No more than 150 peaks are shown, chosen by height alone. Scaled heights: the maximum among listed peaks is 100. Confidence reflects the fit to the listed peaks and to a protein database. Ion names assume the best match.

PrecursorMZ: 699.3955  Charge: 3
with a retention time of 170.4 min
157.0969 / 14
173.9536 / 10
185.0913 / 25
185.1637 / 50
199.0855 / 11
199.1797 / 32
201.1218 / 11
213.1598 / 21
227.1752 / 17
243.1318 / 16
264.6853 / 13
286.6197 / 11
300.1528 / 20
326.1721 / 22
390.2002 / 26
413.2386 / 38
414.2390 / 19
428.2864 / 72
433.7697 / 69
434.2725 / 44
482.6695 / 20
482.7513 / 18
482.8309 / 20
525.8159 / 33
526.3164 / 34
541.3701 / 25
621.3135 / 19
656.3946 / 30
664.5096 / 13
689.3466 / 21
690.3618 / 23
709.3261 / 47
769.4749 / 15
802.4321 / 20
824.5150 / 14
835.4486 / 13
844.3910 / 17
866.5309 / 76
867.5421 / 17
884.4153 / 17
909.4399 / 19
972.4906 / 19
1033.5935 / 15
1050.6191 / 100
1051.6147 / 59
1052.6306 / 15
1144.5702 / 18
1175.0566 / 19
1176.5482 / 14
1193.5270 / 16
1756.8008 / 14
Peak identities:
y4: 428.2864
y5: 541.3701
y6: 656.3946
y7: 769.4749
y8: 866.5309
y8++: 433.7697
y10: 1050.6191
y10++: 525.8159
b2: 227.1752
b4: 413.2386
b5: 526.3164
y10-NH3: 1033.5935
a2: 199.1797
internal-PS-CO: 157.0969
internal-PS: 185.0913
internal-IE: 243.1318
internal-LDA: 300.1528
internal-PLD: 326.1721
internal-IEF: 390.2002
b4 M+1: 414.2390
y8++ M+1: 434.2725
y8 M+1: 867.5421
y10 M+1: 1051.6147
Rank 1: LLDAIIEFMPSPLDIPAIK
Reliability: very high
PTMs: none
Chemical formula: C99H162N20O27S
Calculated monoisotopic mass: 2095.1639 Da
Precursor error: +0.4 ppm
Explained intensity: 61%
Protein match: Elongation factor G (fusA, C0D873)
Location: 267-285
Taxon: [Clostridium] asparagiforme
Observed mass: 2095.165 Da
Order not shown by the fragments: D3-A4, I6-M9, P10-S11, P16-K19

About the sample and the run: The sample: material: cell lysate; treatment: vehicle (DMSO); time: 4 h. Cleavage enzyme: trypsin. The data come from Orbitrap Fusion.